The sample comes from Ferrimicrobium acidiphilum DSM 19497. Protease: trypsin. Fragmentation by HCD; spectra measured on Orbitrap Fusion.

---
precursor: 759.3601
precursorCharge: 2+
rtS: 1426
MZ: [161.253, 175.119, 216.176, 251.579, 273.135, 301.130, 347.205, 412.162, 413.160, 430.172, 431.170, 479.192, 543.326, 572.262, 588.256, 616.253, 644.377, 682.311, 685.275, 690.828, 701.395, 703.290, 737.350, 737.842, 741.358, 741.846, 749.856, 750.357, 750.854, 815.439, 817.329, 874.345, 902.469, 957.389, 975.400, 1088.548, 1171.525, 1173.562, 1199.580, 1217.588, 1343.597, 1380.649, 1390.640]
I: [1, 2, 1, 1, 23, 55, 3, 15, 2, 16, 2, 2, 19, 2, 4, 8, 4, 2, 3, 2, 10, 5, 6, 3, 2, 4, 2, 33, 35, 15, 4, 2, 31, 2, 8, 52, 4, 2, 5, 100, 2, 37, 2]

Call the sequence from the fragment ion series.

The neutral mass of the precursor (m/z 759.3601, 2+) is 1516.706 Da.

We read the y series from the C-terminus, starting from water plus a proton (19.018):
y1 175.119: +156.101 = R
y3 347.205: +172.086 = a gap that could be A + T
y5 543.326: +196.121 = a gap that could be P + V
y6 644.377: +101.051 = T
y7 701.395: +57.018 = G
y8 815.439: +114.044 = N
y9 902.469: +87.030 = S
y10 1088.548: +186.079 = W
y11 1217.588: +129.040 = E
y12 1380.649: +163.061 = Y
Remaining mass between the last y ion and MH+: 137.06 = H

b-ion ladder, read starting at the N-terminus, from a single proton (1.007):
b2 301.130: +300.123 = a gap that could be H + Y, or N + W
b3 430.172: +129.042 = E
b4 616.253: +186.081 = W
b5 703.290: +87.037 = S
b6 817.329: +114.039 = N
b7 874.345: +57.016 = G
b8 975.400: +101.055 = T
b10 1171.525: +196.125 = a gap that could be P + V
b12 1343.597: +172.072 = a gap that could be A + T
The gap from the last b ion to the whole peptide (MH+, less water) is 156.11, which corresponds to R

These steps get as far as HYEWSNGT[gap 196.125][gap 172.072]R, leaving the gaps open.

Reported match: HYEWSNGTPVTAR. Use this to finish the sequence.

PV accounts for the 196.125 gap (calc. 196.121).
TA accounts for the 172.072 gap (calc. 172.085).
The whole peptide comes to 1516.706 Da, against 1516.706 measured.

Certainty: confident
Ion assignments:
175.119	y1
273.135	a2
301.130	b2
347.205	y3
412.162	b3-H2O
430.172	b3
479.192	b8-H2O 2+
543.326	y5
588.256	a4
616.253	b4
644.377	y6
682.311	y12-NH3 2+
685.275	b5-H2O
690.828	y12 2+
701.395	y7
703.290	b5
750.357	prec-H2O 2+
750.854	prec-NH3 2+
815.439	y8
817.329	b6
874.345	b7
902.469	y9
957.389	b8-H2O
975.400	b8
1088.548	y10
1171.525	b10
1199.580	y11-H2O
1217.588	y11
1343.597	b12
1380.649	y12